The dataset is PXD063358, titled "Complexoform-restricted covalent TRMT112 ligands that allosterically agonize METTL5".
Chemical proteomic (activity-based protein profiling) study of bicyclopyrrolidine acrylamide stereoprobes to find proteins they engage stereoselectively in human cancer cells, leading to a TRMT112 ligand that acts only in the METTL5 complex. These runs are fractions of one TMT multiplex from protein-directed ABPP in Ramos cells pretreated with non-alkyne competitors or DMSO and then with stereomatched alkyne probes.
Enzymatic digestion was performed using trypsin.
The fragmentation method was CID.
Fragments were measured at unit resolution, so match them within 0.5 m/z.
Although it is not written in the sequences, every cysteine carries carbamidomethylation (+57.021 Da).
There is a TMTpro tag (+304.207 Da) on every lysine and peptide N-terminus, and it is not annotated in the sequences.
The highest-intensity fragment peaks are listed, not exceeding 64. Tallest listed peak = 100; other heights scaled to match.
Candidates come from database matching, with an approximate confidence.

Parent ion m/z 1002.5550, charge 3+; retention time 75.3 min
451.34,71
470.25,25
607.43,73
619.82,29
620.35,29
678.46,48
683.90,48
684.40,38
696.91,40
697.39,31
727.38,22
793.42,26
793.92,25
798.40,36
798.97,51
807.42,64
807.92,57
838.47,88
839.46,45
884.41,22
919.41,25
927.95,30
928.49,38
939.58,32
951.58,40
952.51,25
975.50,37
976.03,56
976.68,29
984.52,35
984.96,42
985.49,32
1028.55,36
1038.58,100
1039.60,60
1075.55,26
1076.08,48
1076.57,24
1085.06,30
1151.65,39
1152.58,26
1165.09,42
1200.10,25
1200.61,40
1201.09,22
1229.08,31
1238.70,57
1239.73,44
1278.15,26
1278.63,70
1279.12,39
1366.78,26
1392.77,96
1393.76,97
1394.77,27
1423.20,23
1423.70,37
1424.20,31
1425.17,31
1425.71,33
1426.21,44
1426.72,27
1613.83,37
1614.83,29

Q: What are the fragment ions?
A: 451.34 = y1, 607.43 = y3, 678.46 = y4, 838.47 = y5, 951.58 = y6, 1038.58 = y7, 1151.65 = y8, 1238.70 = y9, 1392.77 = y11, 696.91 = y11++, 939.58 = b3, 470.25 = b3++, 1366.78 = b7, 683.90 = b7++, 727.38 = b8++, 1613.83 = b9, 928.49 = b12++, 984.96 = b13++, 1028.55 = b14++, 1085.06 = b15++, 1165.09 = b16++, 1200.61 = b17++, 1229.08 = b18++, 1278.63 = b19++, 1075.55 = b15-H2O++, 619.82 = y9++ or b6++, 884.41 = y14++ or b11++, 919.41 = b12-H2O++ or b12-NH3++, 839.46 = y5 isotope, 952.51 = y6 isotope, 1039.60 = y7 isotope, 1152.58 = y8 isotope, 1239.73 = y9 isotope, 1393.76 = y11 isotope, 1614.83 = b9 isotope

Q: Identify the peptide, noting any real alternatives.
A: {"SKDSLVQSCPGSLSLCAGVK": "99%"}

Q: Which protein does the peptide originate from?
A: Serine/arginine repetitive matrix protein 2 (SRRM2, Q9UQ35), residues 1021 to 1040.

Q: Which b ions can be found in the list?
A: b3, b7, b8, b9, b12, b13, b14, b15, b16, b17, b18 and b19.

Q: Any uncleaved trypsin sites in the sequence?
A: Yes, 1; the enzyme did not cut after K2.

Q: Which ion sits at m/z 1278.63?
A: m/z 1278.63 is b19++: the first 19 residues (SKDSLVQSCPGSLSLCAGV), charge 2+.